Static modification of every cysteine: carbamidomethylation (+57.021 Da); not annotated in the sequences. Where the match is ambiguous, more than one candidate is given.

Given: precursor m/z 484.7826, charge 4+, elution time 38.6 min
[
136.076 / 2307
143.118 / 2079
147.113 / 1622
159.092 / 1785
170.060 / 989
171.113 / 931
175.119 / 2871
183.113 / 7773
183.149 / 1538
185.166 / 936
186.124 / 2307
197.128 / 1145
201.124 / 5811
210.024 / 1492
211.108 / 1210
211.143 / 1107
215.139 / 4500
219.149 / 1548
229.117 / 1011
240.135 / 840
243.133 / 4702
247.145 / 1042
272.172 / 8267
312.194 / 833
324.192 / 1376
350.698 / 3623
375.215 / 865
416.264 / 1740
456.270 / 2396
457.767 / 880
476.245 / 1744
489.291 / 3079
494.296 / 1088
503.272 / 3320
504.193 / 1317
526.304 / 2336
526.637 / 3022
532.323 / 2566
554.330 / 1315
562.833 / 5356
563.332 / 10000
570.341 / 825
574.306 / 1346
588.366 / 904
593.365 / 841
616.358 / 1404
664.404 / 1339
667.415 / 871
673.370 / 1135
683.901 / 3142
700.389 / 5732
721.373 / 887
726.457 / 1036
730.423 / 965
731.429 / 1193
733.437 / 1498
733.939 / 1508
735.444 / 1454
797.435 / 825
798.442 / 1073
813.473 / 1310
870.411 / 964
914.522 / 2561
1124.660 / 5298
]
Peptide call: EVLEVGGKPLTIHFLRQ
ID confidence: 99%
PTMs: none
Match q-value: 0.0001
Interpreted peaks:
mz,ion
183.15,int(PL-CO)
186.12,int(GK)
197.13,int(LT-H2O)
201.12,a2
211.11,b2-H2O
211.14,int(PL)
215.14,int(LT)
229.12,b2
243.13,int(LE)
312.19,int(PLT)
324.19,b3-H2O
350.70,y5++
416.26,y3
456.27,y12+++
457.77,y7++
489.29,y13+++
562.83,y9++
563.33,y4
683.90,y12++
700.39,y5
733.44,y13++
733.94,y13++ M+1
813.47,y6
914.52,y7
1124.66,y9

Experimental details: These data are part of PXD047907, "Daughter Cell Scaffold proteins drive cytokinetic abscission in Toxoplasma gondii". Species of origin: Toxoplasma gondii GT1. Conditions of this sample: material: tachyzoites. The sample was digested using trypsin. Recorded on Q Exactive.